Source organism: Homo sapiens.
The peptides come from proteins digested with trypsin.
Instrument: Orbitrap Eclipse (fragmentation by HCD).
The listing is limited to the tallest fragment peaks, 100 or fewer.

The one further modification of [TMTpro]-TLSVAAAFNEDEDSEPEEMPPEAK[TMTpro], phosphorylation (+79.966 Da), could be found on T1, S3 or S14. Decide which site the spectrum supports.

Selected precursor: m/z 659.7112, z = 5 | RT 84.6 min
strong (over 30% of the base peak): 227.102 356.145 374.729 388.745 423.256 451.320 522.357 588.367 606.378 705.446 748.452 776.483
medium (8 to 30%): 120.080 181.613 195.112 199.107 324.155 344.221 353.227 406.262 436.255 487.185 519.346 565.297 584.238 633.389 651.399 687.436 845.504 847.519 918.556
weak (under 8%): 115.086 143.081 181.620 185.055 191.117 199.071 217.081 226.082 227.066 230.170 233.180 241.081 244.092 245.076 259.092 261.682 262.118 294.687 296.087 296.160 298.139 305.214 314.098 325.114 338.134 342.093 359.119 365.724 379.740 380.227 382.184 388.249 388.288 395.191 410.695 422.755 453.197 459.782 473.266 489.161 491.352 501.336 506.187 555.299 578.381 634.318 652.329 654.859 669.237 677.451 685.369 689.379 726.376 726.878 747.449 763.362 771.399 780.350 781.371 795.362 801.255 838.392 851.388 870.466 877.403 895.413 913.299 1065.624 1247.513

The modified residue is S14: [TMTpro]-TLSVAAAFNEDEDS[Phospho]EPEEMPPEAK[TMTpro]. S14 fits b3 at 606.378, b4 at 705.446 and b5 at 776.483; the alternative, S3, fails to. What is seen for b3 at 606.378, b4 at 705.446 and b5 at 776.483 fits S14 and does not fit T1.

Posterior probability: 99%
Labelled peaks: {"115.09": "int AA-CO", "120.08": "imm(F)", "143.08": "int AA", "195.11": "int PP", "199.11": "int EP-CO", "217.08": "int ED-CO", "226.08": "int NE-H2O", "227.07": "int ED-H2O", "227.10": "int EP", "241.08": "int EE-H2O", "244.09": "int NE", "245.08": "int ED", "259.09": "int EE", "261.68": "y2++", "262.12": "int FN", "298.14": "int PEA", "305.21": "intact tag", "324.16": "int PPE", "338.13": "int EPE-H2O", "356.15": "int EPE", "359.12": "int NED", "365.72": "y4-H2O++", "374.73": "y4++", "395.19": "int PPEA", "406.26": "b1", "423.26": "y5++", "451.32": "y1", "487.19": "int PEEM", "491.35": "a2", "501.34": "b2-H2O", "506.19": "int FNED", "519.35": "b2", "522.36": "y2", "578.38": "a3", "584.24": "int PEEMP", "588.37": "b3-H2O", "606.38": "b3", "633.39": "y3-H2O", "651.40": "y3", "677.45": "a4", "687.44": "b4-H2O", "705.45": "b4", "748.45": "y4", "776.48": "b5", "845.50": "y5", "847.52": "b6", "918.56": "b7", "1065.62": "b8"}